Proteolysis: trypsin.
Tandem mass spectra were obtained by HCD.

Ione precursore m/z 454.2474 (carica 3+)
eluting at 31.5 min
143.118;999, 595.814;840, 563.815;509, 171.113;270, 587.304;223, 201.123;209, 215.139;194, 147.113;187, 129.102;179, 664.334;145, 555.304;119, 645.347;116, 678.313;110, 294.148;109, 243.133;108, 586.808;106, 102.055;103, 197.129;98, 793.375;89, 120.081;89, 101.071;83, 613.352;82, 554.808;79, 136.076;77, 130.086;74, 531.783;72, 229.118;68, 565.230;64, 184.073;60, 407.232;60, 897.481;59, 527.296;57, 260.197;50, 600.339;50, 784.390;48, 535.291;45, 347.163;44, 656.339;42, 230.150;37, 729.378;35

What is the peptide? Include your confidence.
AVQRLEEQLM(+15.99)K, 99%

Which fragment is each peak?
147.113 -> y1, 294.148 -> y2, 407.232 -> y3, 535.291 -> y4, 664.334 -> y5, 793.375 -> y6, 531.783 -> y8 2+, 595.814 -> y9 2+, 645.347 -> y10 2+, 171.113 -> b2, 129.102 -> y1-H2O, 130.086 -> y1-NH3, 230.150 -> y2-CH4SO, 600.339 -> y5-CH4SO, 729.378 -> y6-CH4SO, 563.815 -> y9-CH4SO 2+, 586.808 -> y9-H2O 2+, 587.304 -> y9-NH3 2+, 613.352 -> y10-CH4SO 2+, 143.118 -> a2, 215.139 -> internal-LE-CO, 243.133 -> internal-LE, 527.296 -> internal-QRLE, 101.071 -> immonium Q, 102.055 -> immonium E